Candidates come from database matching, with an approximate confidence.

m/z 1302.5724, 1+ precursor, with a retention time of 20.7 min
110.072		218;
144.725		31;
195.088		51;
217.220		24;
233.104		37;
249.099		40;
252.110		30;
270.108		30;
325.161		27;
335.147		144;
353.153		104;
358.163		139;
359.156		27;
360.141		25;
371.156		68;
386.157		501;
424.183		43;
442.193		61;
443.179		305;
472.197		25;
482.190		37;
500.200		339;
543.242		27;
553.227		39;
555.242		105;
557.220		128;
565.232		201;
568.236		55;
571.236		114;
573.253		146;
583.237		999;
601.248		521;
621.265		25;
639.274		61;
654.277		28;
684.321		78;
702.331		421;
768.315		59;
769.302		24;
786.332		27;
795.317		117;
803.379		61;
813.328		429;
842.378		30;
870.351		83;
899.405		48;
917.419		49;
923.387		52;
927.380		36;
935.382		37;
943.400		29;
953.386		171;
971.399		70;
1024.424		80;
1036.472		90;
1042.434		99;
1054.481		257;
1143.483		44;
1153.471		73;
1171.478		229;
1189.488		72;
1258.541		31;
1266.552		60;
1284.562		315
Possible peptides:
- (-17.03)-QHHGGTPDGTAEI: firm, 99%
Molecular formula: C54H79N17O21
Error: +1.1 ppm
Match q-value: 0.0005
Organism: Hermetia illucens
Precursor neutral mass: 1301.565 Da
Order not fixed by the main ion series: Q1-H2, P7-D8
Peak identities:
583.237	b6-H2O
601.248	b6
386.157	b3
813.328	b8
702.331	y7
500.200	b5
1284.562	parent-H2O
443.179	b4
1054.481	y11
1171.478	b12
110.072	imm H
953.386	b10-H2O
573.253	a6
358.163	a3
795.317	b8-H2O
571.236	internal PDGTAE
1042.434	b11
1036.472	y11-H2O
870.351	b9
1024.424	b11-H2O
684.321	y7-H2O
1153.471	b12-H2O
971.399	b10
371.156	internal GTPD
442.193	internal PDGTA
803.379	y8
195.088	internal HG
917.419	y10
899.405	y10-H2O
1143.483	a12
249.099	b2
270.108	internal PDG
252.110	internal HGG
943.400	a10
359.156	internal GTAE

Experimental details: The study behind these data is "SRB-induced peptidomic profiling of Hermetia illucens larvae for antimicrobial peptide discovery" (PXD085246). In terms of species, the sample is from Hermetia illucens. Whole larvae collected 24 h after injection were ground in liquid nitrogen and lysed in 8 M urea with protease inhibitor, sonicated and centrifuged; peptides were collected by ultrafiltration and analysed by EASY-nLC 1200 nanoLC-MS/MS on a Q Exactive HF-X. Experimental condition: material: whole larvae; time: fifth-instar larvae, 24 h after challenge; treatment: untreated control; extract: 8 M urea lysate, ultrafiltration filtrate (peptides). The analysis was done without digesting the sample with a protease. Spectra were acquired by HCD fragmentation; the instrument was Q Exactive HF-X.